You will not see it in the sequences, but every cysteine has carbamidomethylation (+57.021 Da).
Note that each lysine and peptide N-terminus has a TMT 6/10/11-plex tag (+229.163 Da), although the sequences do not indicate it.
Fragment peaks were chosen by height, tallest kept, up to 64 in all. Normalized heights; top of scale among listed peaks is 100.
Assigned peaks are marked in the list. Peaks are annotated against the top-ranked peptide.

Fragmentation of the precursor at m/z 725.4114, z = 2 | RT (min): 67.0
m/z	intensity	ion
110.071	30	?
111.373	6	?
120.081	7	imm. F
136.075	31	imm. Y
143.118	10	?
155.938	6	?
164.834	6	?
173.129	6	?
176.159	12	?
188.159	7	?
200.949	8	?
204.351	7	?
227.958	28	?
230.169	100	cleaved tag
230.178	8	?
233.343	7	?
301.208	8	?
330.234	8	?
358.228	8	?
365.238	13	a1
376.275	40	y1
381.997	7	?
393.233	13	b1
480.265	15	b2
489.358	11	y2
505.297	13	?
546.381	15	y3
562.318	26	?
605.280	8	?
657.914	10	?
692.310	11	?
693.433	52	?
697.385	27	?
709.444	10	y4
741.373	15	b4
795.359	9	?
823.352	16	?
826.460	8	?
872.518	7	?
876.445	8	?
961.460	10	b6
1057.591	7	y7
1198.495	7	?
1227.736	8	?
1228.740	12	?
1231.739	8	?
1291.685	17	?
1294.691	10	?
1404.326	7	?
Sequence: YSFNYGIK [confident]
Modified residues: only the fixed ones
Calculated mass: 1448.8069 Da
Backbone bonds with an ion: 6 of 7
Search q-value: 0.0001
Protein match: GEO11286p1 (CG7072, Q5U126)

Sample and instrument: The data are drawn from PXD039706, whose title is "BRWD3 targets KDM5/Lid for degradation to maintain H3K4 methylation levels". The sample comes from Drosophila melanogaster. Experimental condition: material: embryos; time: 18-24 h after egg laying; extract: anti-HA immunoprecipitation; mixed conditions: BRWD3-HA IP and Oregon-R control IP, 3 replicates each. Enzyme: trypsin. Tandem mass spectra were obtained on Orbitrap Fusion by means of HCD fragmentation.